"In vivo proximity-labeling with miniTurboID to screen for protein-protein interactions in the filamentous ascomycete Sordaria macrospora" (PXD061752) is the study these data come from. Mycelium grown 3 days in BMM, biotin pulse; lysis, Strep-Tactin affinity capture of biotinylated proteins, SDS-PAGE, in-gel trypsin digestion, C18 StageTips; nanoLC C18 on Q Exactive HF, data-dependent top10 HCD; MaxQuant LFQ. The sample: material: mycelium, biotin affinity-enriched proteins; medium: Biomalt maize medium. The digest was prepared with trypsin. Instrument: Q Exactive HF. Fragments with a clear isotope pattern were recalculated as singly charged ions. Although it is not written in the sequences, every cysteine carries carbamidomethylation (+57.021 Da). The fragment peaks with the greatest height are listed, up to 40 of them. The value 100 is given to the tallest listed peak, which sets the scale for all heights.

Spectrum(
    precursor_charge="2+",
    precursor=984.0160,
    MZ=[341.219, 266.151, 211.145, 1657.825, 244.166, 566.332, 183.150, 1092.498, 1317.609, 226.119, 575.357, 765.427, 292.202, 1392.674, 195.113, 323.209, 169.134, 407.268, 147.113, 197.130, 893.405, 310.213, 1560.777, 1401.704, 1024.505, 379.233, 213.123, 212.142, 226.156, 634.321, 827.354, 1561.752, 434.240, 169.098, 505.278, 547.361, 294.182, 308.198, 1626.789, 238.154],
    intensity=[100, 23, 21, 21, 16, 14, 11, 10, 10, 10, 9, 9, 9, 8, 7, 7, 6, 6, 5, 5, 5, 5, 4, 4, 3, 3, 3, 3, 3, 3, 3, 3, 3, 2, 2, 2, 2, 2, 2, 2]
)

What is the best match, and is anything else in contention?
LPVPPAPAAEGSDAQPQPPK [0.99]

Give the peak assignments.
147.113 -> y1 | 169.098 -> internal-PA | 169.134 -> internal-PV-CO | 183.150 -> a2 | 195.113 -> internal-PP | 197.130 -> internal-PV | 211.145 -> b2 | 226.119 -> internal-QP | 226.156 -> y2-H2O | 244.166 -> y2 | 266.151 -> internal-PPA | 292.202 -> b3-H2O | 294.182 -> internal-PVP | 310.213 -> b3 | 323.209 -> y3-H2O | 341.219 -> y3 | 407.268 -> b4 | 434.240 -> internal-PPAPA | 505.278 -> internal-PPAPAA | 547.361 -> a6 | 566.332 -> y5 | 575.357 -> b6 | 765.427 -> y7 | 1024.505 -> y10 | 1392.674 -> y14 | 1401.704 -> b15 | 1560.777 -> y16 | 1657.825 -> y17

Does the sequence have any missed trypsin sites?
None.